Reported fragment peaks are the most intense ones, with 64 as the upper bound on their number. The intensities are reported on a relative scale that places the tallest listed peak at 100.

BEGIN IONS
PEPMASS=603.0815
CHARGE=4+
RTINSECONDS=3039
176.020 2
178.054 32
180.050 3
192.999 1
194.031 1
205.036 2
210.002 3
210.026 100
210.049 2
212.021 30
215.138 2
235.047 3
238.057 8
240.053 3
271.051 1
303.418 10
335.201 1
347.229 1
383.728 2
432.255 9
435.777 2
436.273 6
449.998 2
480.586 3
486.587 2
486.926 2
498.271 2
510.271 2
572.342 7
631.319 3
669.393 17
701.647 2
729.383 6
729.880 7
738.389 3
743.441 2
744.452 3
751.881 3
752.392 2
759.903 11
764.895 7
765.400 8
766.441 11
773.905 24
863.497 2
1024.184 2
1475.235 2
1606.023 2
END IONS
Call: ELPVRERDHEITAPPPPQISK
Confidence: good
Elemental formula: C106H173N31O33; Bonds covered: 9 of 20; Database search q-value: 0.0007; Taxon: Drosophila virilis; Measured neutral mass: 2408.297 Da; Order taken from the database: E1-R7, H9-E10, I11-T12, P17-Q18, I19-K21
Peak labels: 347.229 y3 +ISK, 572.342 y5 +PQ, 669.393 y6 +P, 335.201 y6++, 766.441 y7 +P, 383.728 y7++, 863.497 y8 +P, 432.255 y8++, 765.400 y14++, 498.271 b8++, 631.319 b10++ +HE, 738.389 b12++ +IT, 773.905 b13++ +A, 729.383 b12-H2O++, 729.880 b12-NH3++, 764.895 b13-H2O++, 215.138 a2

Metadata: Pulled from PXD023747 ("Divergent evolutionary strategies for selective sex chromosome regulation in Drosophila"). The sample was sourced from Drosophila virilis. The study asks how the dosage compensation complex selects X-chromosome binding sites in Drosophila virilis compared with D. melanogaster. FLAG-tagged virilis MSL2 was affinity-purified and its interacting proteins identified by label-free mass spectrometry against FLAG-only control pull-downs, with 4 biological replicates each. Conditions of this sample: treatment: FLAG pull-down of MSL2vir-FLAG; extract: anti-FLAG affinity purification, on-bead tryptic digest. Peptides were generated by digestion with trypsin. Measured on Q Exactive HF (HCD).